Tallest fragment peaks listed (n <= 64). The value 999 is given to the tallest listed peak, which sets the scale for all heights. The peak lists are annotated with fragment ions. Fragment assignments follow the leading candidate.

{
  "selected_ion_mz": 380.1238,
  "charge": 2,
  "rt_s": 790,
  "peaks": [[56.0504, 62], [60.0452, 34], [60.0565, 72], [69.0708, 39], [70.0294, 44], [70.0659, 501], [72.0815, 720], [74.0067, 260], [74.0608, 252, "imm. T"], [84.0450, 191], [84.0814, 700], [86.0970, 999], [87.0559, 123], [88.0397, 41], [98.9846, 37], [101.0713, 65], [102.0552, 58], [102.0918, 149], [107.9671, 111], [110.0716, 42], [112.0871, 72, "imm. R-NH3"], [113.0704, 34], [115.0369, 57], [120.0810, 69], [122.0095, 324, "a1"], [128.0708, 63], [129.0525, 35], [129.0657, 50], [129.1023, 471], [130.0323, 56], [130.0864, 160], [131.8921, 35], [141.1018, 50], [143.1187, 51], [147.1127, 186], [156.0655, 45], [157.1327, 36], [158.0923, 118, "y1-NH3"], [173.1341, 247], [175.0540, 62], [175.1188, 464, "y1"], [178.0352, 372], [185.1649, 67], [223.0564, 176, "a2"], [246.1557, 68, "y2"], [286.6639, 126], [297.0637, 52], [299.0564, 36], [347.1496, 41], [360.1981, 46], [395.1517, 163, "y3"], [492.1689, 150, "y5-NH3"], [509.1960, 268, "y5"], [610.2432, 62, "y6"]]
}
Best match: C[Methylthio]TGGC[Methylthio]AR
Estimated confidence: 98%
Formula: C25H46N10O9S4 | Calculated monoisotopic mass: 758.2332 Da | Error: -0.2 ppm | Matched intensity: 24% | Cleavages seen: 5 of 6 | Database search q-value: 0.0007 | Source protein: Transmembrane 4 L6 family member 4 (TM4SF4, P48230) | Measured neutral mass: 758.233 Da | Order not fixed by the main ion series: none

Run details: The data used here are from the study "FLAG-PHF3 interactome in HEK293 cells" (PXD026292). Species of origin: Homo sapiens. The proteins underwent trypsin digestion. MS instrument: Q Exactive | fragmentation: HCD.